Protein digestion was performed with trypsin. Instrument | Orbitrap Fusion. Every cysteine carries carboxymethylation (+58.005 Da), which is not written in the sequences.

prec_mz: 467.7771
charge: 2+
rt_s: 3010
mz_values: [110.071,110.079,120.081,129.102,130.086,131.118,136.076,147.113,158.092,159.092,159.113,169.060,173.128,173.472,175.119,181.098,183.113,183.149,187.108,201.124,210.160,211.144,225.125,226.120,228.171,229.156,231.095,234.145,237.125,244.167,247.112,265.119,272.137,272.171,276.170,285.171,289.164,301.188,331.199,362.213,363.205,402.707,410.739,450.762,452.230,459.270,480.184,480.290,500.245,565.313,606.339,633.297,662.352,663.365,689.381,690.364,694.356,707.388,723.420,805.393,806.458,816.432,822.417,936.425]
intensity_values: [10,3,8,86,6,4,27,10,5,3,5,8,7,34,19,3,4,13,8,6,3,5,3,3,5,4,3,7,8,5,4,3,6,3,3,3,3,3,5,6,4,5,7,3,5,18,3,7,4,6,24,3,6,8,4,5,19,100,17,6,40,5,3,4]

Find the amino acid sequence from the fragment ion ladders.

With a charge of 2+, the precursor at m/z 467.7771 amounts to 933.540 Da as a neutral molecule.

y series, read from the C-terminus, beginning at water plus a proton (19.018):
y1 175.119: +156.101 = R
y2 289.164: +114.045 = N
y4 459.270: +170.106 = tentatively A + V, or G + L/I, order unknown
y5 606.339: +147.069 = F
y6 707.388: +101.049 = T
y7 806.458: +99.070 = V
Subtracting the last y ion from MH+: 128.09 = K

That gives KVTF[170.106]NR; these steps do not settle the rest.

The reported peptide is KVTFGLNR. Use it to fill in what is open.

- GL: calculated 170.106, observed 170.106
Calculated mass 933.540 Da; observed 933.540 Da.

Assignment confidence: 0.99
Peak annotations:
120.08	imm F
158.09	y1-17
175.12	y1
210.16	b2-18
211.14	b2-17
228.17	b2
272.14	y2-17
289.16	y2
459.27	y4
606.34	y5
689.38	y6-18
690.36	y6-17
707.39	y6
806.46	y7